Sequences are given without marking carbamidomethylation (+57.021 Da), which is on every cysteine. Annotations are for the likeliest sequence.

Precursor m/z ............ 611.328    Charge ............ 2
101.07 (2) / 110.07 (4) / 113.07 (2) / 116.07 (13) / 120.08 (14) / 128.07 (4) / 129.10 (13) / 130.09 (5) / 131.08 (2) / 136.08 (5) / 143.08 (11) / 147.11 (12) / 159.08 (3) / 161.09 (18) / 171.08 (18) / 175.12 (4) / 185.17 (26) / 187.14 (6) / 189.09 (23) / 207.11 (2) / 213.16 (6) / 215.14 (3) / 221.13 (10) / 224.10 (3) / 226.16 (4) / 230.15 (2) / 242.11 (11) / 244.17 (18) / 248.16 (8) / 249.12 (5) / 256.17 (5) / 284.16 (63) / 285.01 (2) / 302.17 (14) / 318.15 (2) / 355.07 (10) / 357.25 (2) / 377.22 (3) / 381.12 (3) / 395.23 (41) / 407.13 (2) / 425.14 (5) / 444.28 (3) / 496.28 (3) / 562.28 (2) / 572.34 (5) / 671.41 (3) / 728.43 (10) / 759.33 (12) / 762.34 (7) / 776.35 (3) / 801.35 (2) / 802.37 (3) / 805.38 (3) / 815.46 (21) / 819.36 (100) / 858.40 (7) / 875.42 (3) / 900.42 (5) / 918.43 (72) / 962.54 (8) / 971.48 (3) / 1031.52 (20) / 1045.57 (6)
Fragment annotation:
y1	147.11
y2	244.17
y3	357.25
y4	444.28
y5	572.34
y6	671.41
y7	728.43
y8	815.46
y9	962.54
b2	159.08
y1-H2O	129.10
y1-NH3	130.09
y2-H2O	226.16
y10-H2O	1045.57
b3-H2O	242.11
a2	131.08
Imm-Q	101.07
Imm-F	120.08
Top hit: ASTFSGVQSLPK
How sure: 99%
Explained intensity: 20%
Cleavages seen: 10 of 11
Source protein: Mitochondrial RNA binding protein 1 (Tb11.55.0009, Q386Y3)
Protein positions: 20-31
Precursor neutral mass: 1220.641 Da

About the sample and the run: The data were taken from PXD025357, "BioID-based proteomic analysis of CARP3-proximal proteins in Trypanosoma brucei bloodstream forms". Origin (species): Trypanosoma brucei. Conditions of this sample: material: cells; time: bloodstream form. The proteins had been digested by trypsin. Instrument of acquisition: Q Exactive. Where isotope peaks gave a fragment's charge, it was converted to its singly charged m/z.